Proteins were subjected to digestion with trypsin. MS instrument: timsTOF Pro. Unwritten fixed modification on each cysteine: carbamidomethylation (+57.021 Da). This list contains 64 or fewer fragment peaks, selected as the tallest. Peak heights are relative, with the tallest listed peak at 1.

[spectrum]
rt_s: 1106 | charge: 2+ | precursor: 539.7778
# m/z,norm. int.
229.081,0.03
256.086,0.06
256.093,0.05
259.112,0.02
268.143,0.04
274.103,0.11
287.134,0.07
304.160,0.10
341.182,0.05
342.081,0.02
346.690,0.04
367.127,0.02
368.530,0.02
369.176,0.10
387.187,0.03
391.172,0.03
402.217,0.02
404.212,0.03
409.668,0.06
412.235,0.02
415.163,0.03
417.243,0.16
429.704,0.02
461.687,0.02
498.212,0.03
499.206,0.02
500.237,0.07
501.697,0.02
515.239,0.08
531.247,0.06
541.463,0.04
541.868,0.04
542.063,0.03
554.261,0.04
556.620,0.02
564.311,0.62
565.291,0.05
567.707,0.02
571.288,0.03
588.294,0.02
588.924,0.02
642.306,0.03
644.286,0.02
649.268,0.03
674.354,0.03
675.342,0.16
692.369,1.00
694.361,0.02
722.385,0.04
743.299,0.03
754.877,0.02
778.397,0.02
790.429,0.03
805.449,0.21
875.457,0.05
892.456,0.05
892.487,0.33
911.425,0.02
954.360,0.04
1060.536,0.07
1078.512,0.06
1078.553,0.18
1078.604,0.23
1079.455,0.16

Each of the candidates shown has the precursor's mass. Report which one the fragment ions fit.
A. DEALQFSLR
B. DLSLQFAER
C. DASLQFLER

Answer: C, DASLQFLER.

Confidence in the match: confident
What each peak is: 256.09 -> b3-H2O; 274.10 -> b3; 287.13 -> y2-NH3; 304.16 -> y2; 346.69 -> y5++; 369.18 -> b4-H2O; 387.19 -> b4; 417.24 -> y3; 498.21 -> b5-NH3; 515.24 -> b5; 564.31 -> y4; 674.35 -> y5-H2O; 675.34 -> y5-NH3; 692.37 -> y5; 805.45 -> y6; 875.46 -> y7-NH3; 892.49 -> y7; 1078.55 -> precursor